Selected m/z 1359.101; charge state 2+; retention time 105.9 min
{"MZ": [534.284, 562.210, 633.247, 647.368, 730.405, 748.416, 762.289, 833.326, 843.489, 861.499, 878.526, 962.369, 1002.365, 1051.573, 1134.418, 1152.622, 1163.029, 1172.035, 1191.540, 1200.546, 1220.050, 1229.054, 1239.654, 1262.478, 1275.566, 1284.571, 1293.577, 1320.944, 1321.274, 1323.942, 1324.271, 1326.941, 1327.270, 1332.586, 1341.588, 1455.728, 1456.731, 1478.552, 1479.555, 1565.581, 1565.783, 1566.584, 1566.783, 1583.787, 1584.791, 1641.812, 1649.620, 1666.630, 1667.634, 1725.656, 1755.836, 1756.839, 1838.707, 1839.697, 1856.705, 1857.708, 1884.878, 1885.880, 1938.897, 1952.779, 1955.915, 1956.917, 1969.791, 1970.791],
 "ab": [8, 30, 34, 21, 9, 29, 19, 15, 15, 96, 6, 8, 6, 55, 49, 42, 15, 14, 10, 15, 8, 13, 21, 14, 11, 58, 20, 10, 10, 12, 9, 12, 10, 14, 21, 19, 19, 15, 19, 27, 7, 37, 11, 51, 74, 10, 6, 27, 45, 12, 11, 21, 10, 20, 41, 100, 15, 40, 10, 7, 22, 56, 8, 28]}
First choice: [TMTpro]-DNLTLW[Trp->Kynurenin]TSDTQGDEAEAGEGGEN
ID confidence: probable, 90%
Other candidates: none found
PTMs: a TMTpro tag on the N-terminus and oxidation to kynurenine on W6
Elemental formula: C104[13C]7H170N28[15N]2O49
Explained intensity: 65%
Bond coverage: 14 of 22
From protein: 14-3-3 protein zeta/delta (Ywhaz, P63101)
Protein positions: 223-245
Observed mass: 2716.187 Da
Order not fixed by the main ion series: D1-N2, D9-T10, G12-D13, G18-N23
Fragment annotation:
534.28 b2
562.21 y6
633.25 y7
647.37 b3
730.41 b4-H2O
748.42 b4
762.29 y8
833.33 y9
843.49 b5-H2O
861.50 b5
962.37 y10
1051.57 b6
1134.42 y12
1152.62 b7
1239.65 b8
1262.48 y13
1455.73 b10
1456.73 b10 M+1
1478.55 y15
1479.56 y15 M+1
1565.58 y16
1565.78 b11-H2O
1566.58 y16 M+1
1566.78 b11-H2O M+1
1583.79 b11
1584.79 b11 M+1
1666.63 y17
1667.63 y17 M+1
1755.84 b13
1756.84 b13 M+1
1838.71 y18-H2O
1839.70 y18-H2O M+1
1856.71 y18
1884.88 b14
1938.90 b15-NH3
1955.92 b15
1969.79 y19

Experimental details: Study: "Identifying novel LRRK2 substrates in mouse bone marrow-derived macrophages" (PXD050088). The sample was taken from Mus musculus. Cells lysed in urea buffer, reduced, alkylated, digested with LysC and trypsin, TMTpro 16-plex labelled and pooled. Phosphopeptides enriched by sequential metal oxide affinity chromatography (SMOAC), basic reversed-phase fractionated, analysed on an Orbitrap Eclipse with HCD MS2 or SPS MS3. Conditions of this sample: material: bone marrow-derived macrophages. Enzyme used for proteolysis: trypsin. Recorded with CID fragmentation (instrument: Orbitrap Eclipse).